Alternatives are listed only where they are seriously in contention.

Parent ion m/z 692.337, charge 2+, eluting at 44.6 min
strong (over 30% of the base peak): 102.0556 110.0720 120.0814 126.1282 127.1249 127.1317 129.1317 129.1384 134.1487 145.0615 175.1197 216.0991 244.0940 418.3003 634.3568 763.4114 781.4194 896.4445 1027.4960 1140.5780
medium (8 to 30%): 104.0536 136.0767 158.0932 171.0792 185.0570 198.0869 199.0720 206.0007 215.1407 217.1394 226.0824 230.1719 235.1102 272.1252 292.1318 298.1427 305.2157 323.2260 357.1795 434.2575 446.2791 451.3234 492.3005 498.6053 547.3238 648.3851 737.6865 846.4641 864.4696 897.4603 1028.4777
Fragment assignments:
y1 175.1197
y4 446.2791
y5 547.3238
y6 634.3568
y7 781.4194
y8 896.4445
y9 1027.4960
y10 1140.5780
b2 244.0940
b3 357.1795
y1-17 158.0932
y7-18 763.4114
b2-18 226.0824
a2 216.0991
int FS 235.1102
imm(E) 102.0556
imm(M) 104.0536
imm(F) 120.0814
Candidates:
1) NELMDFSTSLAR: firm
Modified residues: none
Molecular formula: C58H94N16O21S
Calculated monoisotopic mass: 1382.6500 Da
Organism: Mus musculus
Order not fixed by the main ion series: N1-E2, S9-A11

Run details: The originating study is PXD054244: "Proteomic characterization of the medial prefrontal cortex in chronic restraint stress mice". Organism: Mus musculus. Sample details: material: medial prefrontal cortex. Proteins were digested with trypsin. Run on Orbitrap Fusion Lumos.